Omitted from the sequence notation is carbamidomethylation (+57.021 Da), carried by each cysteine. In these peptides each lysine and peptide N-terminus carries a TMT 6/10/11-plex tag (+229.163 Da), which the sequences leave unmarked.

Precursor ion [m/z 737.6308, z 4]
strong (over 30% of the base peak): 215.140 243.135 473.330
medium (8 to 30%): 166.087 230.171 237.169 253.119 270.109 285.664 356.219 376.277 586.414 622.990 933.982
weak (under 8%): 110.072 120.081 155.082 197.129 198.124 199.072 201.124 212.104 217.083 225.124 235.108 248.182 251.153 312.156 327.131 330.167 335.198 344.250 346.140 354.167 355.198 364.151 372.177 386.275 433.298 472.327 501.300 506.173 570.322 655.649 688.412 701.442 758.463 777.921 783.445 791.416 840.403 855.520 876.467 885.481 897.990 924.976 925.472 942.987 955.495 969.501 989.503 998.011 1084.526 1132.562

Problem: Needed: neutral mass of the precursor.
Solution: 2946.494 Da, the result of (m/z minus 1.00728) times 4.

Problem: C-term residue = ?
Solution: K = lysine.

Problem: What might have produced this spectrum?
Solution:
- RDS[Phospho]VGGEGDREVLLGDAGPGDLPK [0.99]

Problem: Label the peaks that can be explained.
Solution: 376.277 [y1], 473.330 [y2], 237.169 [y2^2], 586.414 [y3], 701.442 [y4], 758.463 [y5], 855.520 [y6], 386.275 [b1], 501.300 [b2], 251.153 [b2^2], 840.403 [b13^2], 655.649 [b16^3], 570.322 [b3-H3PO4], 285.664 [b3-H3PO4^2], 335.198 [b4-H3PO4^2], 1084.526 [b9-H3PO4], 791.416 [b13-H3PO4^2], 876.467 [b15-H3PO4^2], 933.982 [b16-H3PO4^2], 998.011 [b18-H3PO4^2], 1132.562 [b21-H3PO4^2], 212.104 [int(GPG)], 270.109 [int(PGD)], 327.131 [int(GPGD)], 230.171 [whole tag]

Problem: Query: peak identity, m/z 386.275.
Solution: For m/z 386.275, the assignment is b1: the first residue (R), charge 1+.

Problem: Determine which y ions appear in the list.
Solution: y1, y2, y3, y4, y5 and y6.